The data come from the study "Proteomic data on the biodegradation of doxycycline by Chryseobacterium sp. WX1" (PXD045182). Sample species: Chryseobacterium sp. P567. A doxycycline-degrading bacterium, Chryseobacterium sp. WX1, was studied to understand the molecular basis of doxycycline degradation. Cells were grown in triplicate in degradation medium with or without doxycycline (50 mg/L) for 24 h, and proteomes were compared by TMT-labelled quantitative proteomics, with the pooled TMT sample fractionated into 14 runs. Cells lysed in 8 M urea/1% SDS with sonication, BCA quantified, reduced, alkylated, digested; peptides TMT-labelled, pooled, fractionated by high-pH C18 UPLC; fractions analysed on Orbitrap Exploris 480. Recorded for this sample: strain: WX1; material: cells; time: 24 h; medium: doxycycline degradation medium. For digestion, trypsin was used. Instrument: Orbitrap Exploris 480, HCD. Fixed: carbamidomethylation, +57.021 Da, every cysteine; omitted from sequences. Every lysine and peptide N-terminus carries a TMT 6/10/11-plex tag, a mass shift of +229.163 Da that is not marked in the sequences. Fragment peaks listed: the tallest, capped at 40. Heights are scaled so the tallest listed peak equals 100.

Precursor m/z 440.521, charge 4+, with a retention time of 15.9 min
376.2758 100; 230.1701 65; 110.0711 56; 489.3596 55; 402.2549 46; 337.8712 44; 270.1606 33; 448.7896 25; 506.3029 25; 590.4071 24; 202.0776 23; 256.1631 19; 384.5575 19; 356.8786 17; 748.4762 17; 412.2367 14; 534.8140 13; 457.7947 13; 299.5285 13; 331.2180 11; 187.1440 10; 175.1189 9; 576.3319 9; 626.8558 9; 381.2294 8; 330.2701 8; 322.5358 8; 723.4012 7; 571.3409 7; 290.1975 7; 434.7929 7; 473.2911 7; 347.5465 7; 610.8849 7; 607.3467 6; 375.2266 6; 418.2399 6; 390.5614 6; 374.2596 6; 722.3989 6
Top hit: TAHKN[Deamidated]GTTLK (0.99)
PTMs: deamidation on N5
Chemical formula: C69[13C]12H138N17[15N]3O22
Matched intensity: 76%
Cleavages seen: 9 of 9
Precursor neutral mass: 1758.055 Da
Residues whose order the peaks leave open: none
Fragment assignments:
- imm H, 110.0711
- whole tag, 230.1701
- b3++, 270.1606
- b4+++, 299.5285
- b1+, 331.2180
- b5+++, 337.8712
- b6+++, 356.8786
- a2+, 374.2596
- y1+, 376.2758
- b7+++, 390.5614
- b2+, 402.2549
- b4++, 448.7896
- internal KN[Deamidated], 473.2911
- y2+, 489.3596
- b5++, 506.3029
- b6++, 534.8140
- b7-H2O++, 576.3319
- y3+, 590.4071
- y7++, 610.8849
- b8-H2O++, 626.8558
- y5+, 748.4762